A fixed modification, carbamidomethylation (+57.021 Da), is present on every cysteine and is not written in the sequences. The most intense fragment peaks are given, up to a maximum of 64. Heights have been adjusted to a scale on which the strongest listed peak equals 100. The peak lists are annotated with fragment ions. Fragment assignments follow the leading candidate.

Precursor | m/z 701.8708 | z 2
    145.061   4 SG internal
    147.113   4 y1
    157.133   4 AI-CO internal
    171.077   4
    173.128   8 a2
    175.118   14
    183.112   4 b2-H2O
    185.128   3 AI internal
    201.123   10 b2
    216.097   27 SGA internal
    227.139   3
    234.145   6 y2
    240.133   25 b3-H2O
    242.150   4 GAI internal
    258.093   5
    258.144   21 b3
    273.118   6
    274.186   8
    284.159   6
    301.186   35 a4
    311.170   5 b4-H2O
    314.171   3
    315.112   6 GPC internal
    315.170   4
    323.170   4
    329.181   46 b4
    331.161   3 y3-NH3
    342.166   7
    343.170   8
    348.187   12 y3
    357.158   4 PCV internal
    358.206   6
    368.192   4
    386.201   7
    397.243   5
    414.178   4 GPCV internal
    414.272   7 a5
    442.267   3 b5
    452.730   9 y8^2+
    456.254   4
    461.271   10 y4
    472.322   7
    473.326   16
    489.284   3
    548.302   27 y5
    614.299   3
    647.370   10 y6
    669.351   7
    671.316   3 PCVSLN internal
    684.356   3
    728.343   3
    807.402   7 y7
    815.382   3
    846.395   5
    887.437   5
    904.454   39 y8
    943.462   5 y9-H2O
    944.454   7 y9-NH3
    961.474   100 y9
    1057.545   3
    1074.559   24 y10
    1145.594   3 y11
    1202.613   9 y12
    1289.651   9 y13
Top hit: ISGAIGPCVSLNSK
Certainty: firm
PTMs: only the fixed ones | Formula: C59H103N17O20S | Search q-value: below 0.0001 | Measured neutral mass: 1401.727 Da

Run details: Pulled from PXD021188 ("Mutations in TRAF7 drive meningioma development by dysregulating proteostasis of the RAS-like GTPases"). The sample under study is from Homo sapiens. The sample: material: primary meningeal cells; extract: tryptic digest, total proteome. The digestion used trypsin. The measurements were made on Q Exactive HF.